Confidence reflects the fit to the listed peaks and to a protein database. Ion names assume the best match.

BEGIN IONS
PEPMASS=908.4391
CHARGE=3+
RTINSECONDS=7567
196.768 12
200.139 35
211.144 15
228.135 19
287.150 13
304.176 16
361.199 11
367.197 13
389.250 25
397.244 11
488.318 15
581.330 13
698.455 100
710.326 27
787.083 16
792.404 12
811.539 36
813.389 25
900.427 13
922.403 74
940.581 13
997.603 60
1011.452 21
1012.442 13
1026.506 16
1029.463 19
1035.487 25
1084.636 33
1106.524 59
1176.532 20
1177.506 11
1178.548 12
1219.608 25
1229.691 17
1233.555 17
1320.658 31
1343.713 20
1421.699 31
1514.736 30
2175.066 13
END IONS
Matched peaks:
m/z 389.25: y3
m/z 488.32: y4
m/z 698.46: y6
m/z 811.54: y7
m/z 940.58: y8
m/z 997.60: y9
m/z 1084.64: y10
m/z 1343.71: y13
m/z 228.14: b2
m/z 813.39: b7
m/z 900.43: b8
m/z 1029.46: b9
m/z 1176.53: b10
m/z 1233.56: b11
m/z 1011.45: b9-H2O
m/z 1012.44: b9-NH3
m/z 200.14: a2
m/z 211.14: int LP
Assignment: NIFSHDVSEFGM[Oxidation]DGSSGELPLVTIR (0.99)
Formula: C118H183N31O41S | Calculated monoisotopic mass: 2722.2908 Da | Mass error: +1.7 ppm | Cleavages seen: 14 of 24 | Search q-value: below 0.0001 | Residues whose order the peaks leave open: N1-I2, F3-V7, D13-S15, P20-L21, T23-R25

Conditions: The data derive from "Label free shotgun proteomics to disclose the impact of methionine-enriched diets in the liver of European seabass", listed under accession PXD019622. Organism: Dicentrarchus labrax. The sample: material: liver; time: 85 days of feeding. Enzymatic digestion was performed using trypsin. Recorded on Q Exactive.